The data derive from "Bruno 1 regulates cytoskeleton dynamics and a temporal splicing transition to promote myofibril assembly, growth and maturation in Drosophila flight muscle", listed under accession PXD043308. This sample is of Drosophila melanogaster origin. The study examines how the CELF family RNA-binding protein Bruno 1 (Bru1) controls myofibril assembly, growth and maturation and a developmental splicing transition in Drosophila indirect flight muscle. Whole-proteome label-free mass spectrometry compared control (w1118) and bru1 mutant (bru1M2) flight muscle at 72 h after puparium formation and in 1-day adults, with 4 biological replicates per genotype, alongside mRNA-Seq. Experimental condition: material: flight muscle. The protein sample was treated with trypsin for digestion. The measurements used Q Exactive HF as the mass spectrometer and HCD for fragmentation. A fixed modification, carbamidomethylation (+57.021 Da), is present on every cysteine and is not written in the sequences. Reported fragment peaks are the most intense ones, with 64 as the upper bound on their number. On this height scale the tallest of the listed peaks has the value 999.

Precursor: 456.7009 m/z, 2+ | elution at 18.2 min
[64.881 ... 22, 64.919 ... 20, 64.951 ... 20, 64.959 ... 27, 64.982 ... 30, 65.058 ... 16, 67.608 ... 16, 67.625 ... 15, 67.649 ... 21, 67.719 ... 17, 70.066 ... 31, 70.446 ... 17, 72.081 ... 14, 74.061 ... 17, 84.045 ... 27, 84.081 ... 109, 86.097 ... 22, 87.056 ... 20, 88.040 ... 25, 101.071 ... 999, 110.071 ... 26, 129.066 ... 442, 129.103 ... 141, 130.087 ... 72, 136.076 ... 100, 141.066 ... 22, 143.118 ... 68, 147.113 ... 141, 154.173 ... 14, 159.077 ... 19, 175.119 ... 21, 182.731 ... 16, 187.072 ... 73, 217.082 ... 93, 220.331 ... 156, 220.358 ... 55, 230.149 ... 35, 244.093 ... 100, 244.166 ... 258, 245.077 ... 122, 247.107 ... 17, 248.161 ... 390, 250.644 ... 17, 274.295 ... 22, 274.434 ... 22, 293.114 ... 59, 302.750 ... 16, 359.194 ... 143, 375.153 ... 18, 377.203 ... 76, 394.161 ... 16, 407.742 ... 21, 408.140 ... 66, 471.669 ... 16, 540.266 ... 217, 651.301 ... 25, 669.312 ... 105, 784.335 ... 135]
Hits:
* GADEYETK	confident
Theoretical neutral mass: 911.3872 Da | Matched intensity: 77% | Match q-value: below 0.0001
Peak annotations: 74.06 -> T immonium, 84.05 -> E-H2O immonium, 84.08 -> K-NH3 immonium, 88.04 -> D immonium, 101.07 -> a(2), 129.07 -> b(2), 129.10 -> y(1)-H2O, 130.09 -> y(1)-NH3, 136.08 -> Y immonium, 147.11 -> y(1), 159.08 -> internal AD-CO, 187.07 -> internal AD, 217.08 -> internal DE-CO, 230.15 -> y(2)-H2O, 244.09 -> b(3), 245.08 -> internal DE, 248.16 -> y(2), 293.11 -> internal EY, 359.19 -> y(3)-H2O, 377.20 -> y(3), 394.16 -> internal YET, 408.14 -> internal DEY, 540.27 -> y(4), 651.30 -> y(5)-H2O, 669.31 -> y(5), 784.34 -> y(6)